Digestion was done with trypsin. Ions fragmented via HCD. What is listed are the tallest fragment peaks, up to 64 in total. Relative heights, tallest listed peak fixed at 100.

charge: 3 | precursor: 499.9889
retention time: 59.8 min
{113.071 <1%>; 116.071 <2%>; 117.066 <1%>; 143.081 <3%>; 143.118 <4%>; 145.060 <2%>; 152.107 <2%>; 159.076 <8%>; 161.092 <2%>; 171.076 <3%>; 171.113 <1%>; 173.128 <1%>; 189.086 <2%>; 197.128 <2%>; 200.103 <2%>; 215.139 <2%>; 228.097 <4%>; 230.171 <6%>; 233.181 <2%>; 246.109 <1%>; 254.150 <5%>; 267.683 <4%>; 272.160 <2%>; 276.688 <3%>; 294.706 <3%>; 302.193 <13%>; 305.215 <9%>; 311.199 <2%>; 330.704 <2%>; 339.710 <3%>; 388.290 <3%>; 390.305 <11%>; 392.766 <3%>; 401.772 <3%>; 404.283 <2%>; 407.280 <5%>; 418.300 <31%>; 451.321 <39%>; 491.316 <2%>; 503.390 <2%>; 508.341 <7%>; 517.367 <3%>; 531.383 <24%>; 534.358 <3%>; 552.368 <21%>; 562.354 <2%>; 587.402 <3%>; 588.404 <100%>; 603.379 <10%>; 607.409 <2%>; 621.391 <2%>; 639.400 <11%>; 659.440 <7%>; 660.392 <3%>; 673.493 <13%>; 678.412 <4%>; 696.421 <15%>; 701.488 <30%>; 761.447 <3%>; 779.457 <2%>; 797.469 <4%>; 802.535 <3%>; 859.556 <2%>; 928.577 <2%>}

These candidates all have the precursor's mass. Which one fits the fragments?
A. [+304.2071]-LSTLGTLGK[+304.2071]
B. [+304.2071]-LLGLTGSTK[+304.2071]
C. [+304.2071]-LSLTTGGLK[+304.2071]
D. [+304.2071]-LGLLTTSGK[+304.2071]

Best fit: B
Number of matched b and y ions: 3 for A, 12 for B, 2 for C and 8 for D.

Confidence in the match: confident, 99%
Fragment annotation: {"117.066": "int. GS-CO", "143.118": "int. LG-CO", "145.060": "int. GS", "159.076": "int. TG", "161.092": "int. ST-CO", "171.076": "int. ST-H2O", "171.113": "int. LG", "189.086": "int. ST", "197.128": "int. LT-H2O", "215.139": "int. LT", "228.097": "int. TGS-H2O", "246.109": "int. TGS", "254.150": "int. GLT-H2O", "267.683": "y2-H2O++", "272.160": "int. GLT", "276.688": "y2++", "305.215": "tag ion", "311.199": "y3-H2O++", "339.710": "y4-H2O++", "390.305": "a1+", "418.300": "b1+", "451.321": "y1+", "503.390": "a2+", "531.383": "b2+", "534.358": "y2-H2O+", "552.368": "y2+", "588.404": "b3+", "621.391": "y3-H2O+", "639.400": "y3+", "673.493": "a4+", "678.412": "y4-H2O+", "696.421": "y4+", "701.488": "b4+", "779.457": "y5-H2O+", "797.469": "y5+", "802.535": "b5+", "859.556": "b6+", "928.577": "b7-H2O+"}